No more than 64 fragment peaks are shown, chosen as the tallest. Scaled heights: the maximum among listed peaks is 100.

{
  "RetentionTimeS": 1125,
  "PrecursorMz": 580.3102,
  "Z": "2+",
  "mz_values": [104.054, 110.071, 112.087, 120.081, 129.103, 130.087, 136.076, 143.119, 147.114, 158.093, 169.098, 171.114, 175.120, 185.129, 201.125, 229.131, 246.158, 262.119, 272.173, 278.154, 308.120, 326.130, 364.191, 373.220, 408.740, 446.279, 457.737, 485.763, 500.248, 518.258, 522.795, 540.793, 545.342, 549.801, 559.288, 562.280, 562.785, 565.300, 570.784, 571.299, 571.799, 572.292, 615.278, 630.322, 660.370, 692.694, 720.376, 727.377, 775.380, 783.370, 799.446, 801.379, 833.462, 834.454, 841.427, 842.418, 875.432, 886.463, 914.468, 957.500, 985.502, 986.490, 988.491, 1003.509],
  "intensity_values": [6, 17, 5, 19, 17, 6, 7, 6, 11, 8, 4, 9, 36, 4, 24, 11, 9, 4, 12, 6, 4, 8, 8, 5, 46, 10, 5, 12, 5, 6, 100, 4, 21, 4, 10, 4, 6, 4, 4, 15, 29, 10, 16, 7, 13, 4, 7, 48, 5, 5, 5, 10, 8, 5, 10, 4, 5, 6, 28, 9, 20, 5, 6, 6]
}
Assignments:
112.087,imm R-NH3
158.093,y1-NH3
175.120,y1
185.129,int. LA
201.125,a2
229.131,y2-NH3
246.158,y2
408.740,y7(2+)
446.279,y4
457.737,b8(2+)
500.248,b4
522.795,y9(2+)
545.342,y5
571.299,precursor-H2O(2+)
571.799,precursor-NH3(2+)
615.278,b5
660.370,y6
783.370,b7-H2O
799.446,y7-NH3
801.379,b7
886.463,a8
914.468,b8
957.500,a9
985.502,b9
Sequence: DLDRDVSLAR
Chance of being right: 99%
Mods: none
Molecular formula: C47H82N16O18
Theoretical neutral mass: 1158.5993 Da
Error: +5.6 ppm
Source protein: Pantothenate synthetase (panC, A0A1M6DZG7)
Stretches of unproven order: L2-D3
Likely co-fragmented peptide: VAFNPAGEPTR/2 at m/z 579.80, with b2 171.114, y3 373.220, y5 559.288, y6 630.322, y7 727.377, y9 988.491

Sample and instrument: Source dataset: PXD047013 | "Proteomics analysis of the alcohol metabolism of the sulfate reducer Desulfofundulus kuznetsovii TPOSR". The sample was obtained from Desulfofundulus sp. TPOSR. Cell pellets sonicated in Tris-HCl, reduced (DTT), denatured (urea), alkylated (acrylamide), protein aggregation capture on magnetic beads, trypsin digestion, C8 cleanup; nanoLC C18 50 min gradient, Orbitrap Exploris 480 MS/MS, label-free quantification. Experimental condition: strain: TPOSR (DSM 110707); genome: GCF_011393055.1; material: cells; treatment: lactate (20 mM) as electron donor; time: mid-exponential phase. Protein cleavage by trypsin. How were the spectra acquired? On Orbitrap Exploris 480, using HCD.